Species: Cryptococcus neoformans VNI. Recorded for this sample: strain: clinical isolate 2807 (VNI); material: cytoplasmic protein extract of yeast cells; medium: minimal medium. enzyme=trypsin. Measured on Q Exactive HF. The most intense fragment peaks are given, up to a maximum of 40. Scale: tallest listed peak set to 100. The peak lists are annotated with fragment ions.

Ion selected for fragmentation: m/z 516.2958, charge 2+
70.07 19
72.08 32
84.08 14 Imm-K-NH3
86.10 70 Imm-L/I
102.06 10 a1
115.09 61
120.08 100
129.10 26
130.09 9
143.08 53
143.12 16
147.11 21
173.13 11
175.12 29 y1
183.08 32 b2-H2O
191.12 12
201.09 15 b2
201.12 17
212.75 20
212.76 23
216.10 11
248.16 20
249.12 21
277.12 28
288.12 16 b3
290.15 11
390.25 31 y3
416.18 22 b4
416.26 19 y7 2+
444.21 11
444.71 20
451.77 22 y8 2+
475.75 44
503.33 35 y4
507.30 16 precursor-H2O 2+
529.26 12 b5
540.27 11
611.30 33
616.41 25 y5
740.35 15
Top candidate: (+42.01)-SASQIISKR
Estimated probability: 0.99
Other contenders: none in contention
Modified residues: acetylation on the N-terminus; Calculated mass: 1030.5771 Da; Error: -0.1 ppm; Cleavages seen: 7 of 8; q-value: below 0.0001; From protein: 40S ribosomal protein S3 (CNAG_00116, J9VD88); Residues: 2-10; Taxon: Cryptococcus neoformans; Precursor neutral mass: 1030.577 Da